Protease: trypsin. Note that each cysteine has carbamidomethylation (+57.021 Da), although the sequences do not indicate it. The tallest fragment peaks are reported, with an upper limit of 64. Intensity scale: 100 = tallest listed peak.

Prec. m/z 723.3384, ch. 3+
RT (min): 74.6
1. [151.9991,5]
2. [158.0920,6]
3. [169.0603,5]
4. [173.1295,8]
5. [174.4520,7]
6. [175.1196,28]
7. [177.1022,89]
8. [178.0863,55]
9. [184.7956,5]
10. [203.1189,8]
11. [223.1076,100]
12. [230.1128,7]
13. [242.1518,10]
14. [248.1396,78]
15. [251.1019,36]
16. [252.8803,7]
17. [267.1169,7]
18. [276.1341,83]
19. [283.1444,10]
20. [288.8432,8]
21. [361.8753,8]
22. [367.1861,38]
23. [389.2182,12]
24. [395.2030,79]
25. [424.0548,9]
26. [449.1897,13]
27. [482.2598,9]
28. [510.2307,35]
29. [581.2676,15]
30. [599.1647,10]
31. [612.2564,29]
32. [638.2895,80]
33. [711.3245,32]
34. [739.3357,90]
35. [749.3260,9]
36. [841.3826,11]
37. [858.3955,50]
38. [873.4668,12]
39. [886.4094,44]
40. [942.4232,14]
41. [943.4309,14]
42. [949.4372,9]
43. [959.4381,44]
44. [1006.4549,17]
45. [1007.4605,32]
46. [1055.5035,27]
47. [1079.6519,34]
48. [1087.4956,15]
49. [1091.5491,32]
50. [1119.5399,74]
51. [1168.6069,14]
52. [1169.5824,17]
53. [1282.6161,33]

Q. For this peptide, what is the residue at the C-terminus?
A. R (arginine).

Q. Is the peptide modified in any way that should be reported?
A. Yes, it is modified: deamidation on N16.

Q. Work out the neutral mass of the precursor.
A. Result 2166.993 Da; calc: (m/z − 1.00728) × 3.

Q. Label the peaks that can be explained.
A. 175.1196 y1; 395.2030 y3; 510.2307 y4; 581.2676 y5; 638.2895 y6; 739.3357 y7; 886.4094 y8; 251.1019 b2; 949.4372 b8; 1006.4549 b9; 1119.5399 b10; 1282.6161 b11; 158.0920 y1-NH3; 223.1076 a2; 1091.5491 a10; 230.1128 int TGA

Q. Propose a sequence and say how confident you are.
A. {"SYLGNREEGLYFTGAN(+0.98)GYR": "confident, 99%"}

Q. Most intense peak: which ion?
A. At m/z 223.1076: a2, corresponding to the first 2 residues (SY), charge 1+, minus CO.

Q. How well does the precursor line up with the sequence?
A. The error is -1.7 ppm, given a calculated m/z of 723.3396.

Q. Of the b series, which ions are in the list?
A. b2, b8, b9, b10 and b11.